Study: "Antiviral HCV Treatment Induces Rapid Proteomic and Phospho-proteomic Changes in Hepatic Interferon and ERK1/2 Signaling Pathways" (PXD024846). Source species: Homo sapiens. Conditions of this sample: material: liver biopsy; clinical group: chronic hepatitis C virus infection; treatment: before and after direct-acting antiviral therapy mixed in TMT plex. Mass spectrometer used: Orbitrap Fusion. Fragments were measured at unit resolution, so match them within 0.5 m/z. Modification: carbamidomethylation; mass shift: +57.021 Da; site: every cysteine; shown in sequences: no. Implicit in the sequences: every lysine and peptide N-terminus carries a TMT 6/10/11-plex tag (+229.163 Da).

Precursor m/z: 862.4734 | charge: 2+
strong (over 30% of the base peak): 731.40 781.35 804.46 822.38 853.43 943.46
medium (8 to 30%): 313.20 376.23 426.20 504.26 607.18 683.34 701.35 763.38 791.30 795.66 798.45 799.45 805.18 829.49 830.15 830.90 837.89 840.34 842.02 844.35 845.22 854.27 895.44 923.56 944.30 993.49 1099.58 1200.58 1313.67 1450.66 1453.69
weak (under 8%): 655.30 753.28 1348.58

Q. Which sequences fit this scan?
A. T(+79.97)ITGVPDNIQK (prob. 99%)

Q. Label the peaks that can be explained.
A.
mz,ion
376.23,y1
426.20,b2-H3PO4
504.26,y2
607.18,b3-H2O
683.34,b5-H3PO4
731.40,y4
753.28,a5
763.38,b5-H2O
781.35,b5
829.49,y5-NH3
853.43,p-H2O++
895.44,b7-H3PO4
943.46,y6
944.30,y6 13C
993.49,b7
1099.58,y8
1200.58,y9
1313.67,y10
1348.58,b10

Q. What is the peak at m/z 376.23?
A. m/z 376.23 represents y1, namely the last residue (K), charge 1+.

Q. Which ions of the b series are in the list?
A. b5, b7 and b10.

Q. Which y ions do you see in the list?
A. y1, y2, y4, y6, y8, y9 and y10.